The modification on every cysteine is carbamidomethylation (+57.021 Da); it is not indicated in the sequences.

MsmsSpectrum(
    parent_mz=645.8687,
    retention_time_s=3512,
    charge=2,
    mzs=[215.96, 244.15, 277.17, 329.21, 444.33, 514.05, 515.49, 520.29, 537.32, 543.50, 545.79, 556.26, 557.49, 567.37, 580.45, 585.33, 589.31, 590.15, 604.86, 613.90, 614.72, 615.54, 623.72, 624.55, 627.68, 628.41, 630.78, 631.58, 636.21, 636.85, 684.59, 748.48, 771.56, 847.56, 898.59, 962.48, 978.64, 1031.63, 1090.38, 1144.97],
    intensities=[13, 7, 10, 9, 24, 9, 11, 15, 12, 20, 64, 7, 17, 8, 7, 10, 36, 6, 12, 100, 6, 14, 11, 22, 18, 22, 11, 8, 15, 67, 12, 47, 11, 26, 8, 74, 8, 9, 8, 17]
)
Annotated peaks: y4 at 520.29, y6 at 748.48, y7 at 847.56, y8 at 962.48, y9²⁺ at 545.79, y10²⁺ at 589.31, b3 at 329.21, b4 at 444.33, b5 at 543.50, b7 at 771.56, b9 at 1031.63, y10-H2O²⁺ at 580.45, b6-H2O at 624.55, prec-H2O²⁺ at 636.85
Ranked matches:
1. ISKDVVEM(ox)LLK [99%]
Modified residues: oxidation on M8
Molecular formula: C57H103N13O18S
Calculated mass: 1289.7265 Da
Mass error: -2.8 ppm
Intensity explained: 53%
Cleavages seen: 7 of 10
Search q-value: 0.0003
Order not shown by the fragments: V6-E7, M8-L9, L10-K11

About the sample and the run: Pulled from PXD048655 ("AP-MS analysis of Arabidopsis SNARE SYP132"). In terms of species, the sample is from Arabidopsis thaliana. Experimental condition: material: plasma membrane fraction, GFP-trap co-immunoprecipitate. Protein digestion was performed with trypsin. Fragmentation was carried out by CID, with LTQ Orbitrap Elite as the instrument. Fragments were measured at unit resolution, so match them within 0.5 m/z.